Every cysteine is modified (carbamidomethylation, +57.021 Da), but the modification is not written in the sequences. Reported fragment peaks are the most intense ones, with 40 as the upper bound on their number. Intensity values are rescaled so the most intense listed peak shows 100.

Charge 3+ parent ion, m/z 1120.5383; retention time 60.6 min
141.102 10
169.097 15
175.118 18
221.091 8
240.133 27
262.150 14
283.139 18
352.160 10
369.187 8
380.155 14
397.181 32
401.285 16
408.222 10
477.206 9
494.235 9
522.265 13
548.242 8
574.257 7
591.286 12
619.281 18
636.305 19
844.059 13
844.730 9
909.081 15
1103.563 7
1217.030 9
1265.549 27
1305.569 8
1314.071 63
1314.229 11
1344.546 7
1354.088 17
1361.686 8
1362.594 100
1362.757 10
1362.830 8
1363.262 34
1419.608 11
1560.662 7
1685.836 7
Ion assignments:
| m/z | ion |
|---|---|
| 175.118 | y1 +R |
| 262.150 | y2 +S |
| 169.097 | b2 +PA |
| 240.133 | b3 +A |
| 408.222 | b5 +PA |
| 522.265 | b6 +N |
| 636.305 | b7 +N |
| 619.281 | b7-NH3 |
| 141.102 | a2 |
| 283.139 | int PAN |
| 397.181 | int PANN |
| 494.235 | int PANNP |
| 591.286 | int PANNPP |
Peptide call: PAAPANNPPPPSLMSTTQSRPPWMNSGPSESR 60%

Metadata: The sample analysed here came from Homo sapiens. The sample: clinical group: histologically normal; time: adult; material: CD8+ T cells; extract: basic reversed-phase peptide fractionation; method: basic reversed-phase fractionation, LTQ Orbitrap Elite; fraction: 20. enzyme=trypsin. Fragmented using HCD.